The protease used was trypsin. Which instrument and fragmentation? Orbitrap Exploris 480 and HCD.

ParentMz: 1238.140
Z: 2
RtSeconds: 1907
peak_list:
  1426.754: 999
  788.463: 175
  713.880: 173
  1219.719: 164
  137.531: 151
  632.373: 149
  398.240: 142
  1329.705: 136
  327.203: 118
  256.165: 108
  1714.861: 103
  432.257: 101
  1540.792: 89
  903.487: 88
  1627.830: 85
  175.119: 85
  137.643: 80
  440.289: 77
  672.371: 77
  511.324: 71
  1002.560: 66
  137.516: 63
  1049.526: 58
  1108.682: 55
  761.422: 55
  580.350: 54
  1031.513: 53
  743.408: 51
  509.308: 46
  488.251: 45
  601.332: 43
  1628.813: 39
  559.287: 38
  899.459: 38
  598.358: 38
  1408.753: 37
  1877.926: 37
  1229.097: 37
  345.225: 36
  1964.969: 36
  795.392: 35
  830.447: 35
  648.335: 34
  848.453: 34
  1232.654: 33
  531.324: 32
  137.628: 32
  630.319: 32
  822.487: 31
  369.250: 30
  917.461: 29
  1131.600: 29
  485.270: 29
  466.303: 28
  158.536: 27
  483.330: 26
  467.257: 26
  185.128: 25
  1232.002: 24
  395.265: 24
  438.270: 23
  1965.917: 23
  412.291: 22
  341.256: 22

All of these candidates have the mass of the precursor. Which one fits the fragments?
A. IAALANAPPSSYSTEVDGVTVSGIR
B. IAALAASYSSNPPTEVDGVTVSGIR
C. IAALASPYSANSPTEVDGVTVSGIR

B
Compare the matched b and y ions: 14 for A, 27 for B and 15 for C.

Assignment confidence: 0.99
Fragment matches:
175.12,y1
345.23,y3
432.26,y4
531.32,y5
632.37,y6
788.46,y8
903.49,y9
1002.56,y10
1131.60,y11
1232.65,y12
1329.71,y13
1426.75,y14
713.88,y14++
1540.79,y15
1627.83,y16
1714.86,y17
1877.93,y18
1964.97,y19
185.13,b2
256.17,b3
369.25,b4
440.29,b5
511.32,b6
598.36,b7
761.42,b8
848.45,b9
1049.53,b11
1408.75,y14-H2O
580.35,b7-H2O
743.41,b8-H2O
830.45,b9-H2O
1031.51,b11-H2O
341.26,a4
412.29,a5
483.33,a6
327.20,int AALA